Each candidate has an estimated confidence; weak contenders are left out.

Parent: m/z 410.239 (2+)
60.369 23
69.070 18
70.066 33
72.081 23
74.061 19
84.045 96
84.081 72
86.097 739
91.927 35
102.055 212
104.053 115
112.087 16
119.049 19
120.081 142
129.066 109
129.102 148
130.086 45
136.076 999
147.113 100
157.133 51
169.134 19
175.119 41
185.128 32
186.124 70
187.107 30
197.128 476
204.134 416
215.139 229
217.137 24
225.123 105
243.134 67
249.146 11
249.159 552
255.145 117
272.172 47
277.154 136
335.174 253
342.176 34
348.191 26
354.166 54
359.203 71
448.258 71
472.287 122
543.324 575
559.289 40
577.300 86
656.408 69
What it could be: {"YLAISPR": "99%"}
Calculated mass: 818.4650 Da
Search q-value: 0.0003
Neutral mass: 818.463 Da
Identified fragments:
- P immonium, 70.066
- L/I immonium, 86.097
- R-NH3 immonium, 112.087
- Y immonium, 136.076
- int(LA-CO), 157.133
- y1, 175.119
- int(LA), 185.128
- a2, 249.159
- y2-NH3, 255.145
- y2, 272.172
- b2, 277.154
- y3-NH3, 342.176
- b3, 348.191
- y3, 359.203
- y4, 472.287
- y5, 543.324
- y6, 656.408

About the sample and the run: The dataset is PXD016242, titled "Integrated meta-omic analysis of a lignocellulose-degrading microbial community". Sample conditions: organism: SEM1b microbial consortium (Ruminiclostridium thermocellum, Coprothermobacter proteolyticus, Methanothermobacter thermautotrophicus and others); material: cells from culture; medium: spruce cellulose medium; time: 18 h. The peptides result from digestion with trypsin. Mass spectrometer Q Exactive, fragmentation HCD.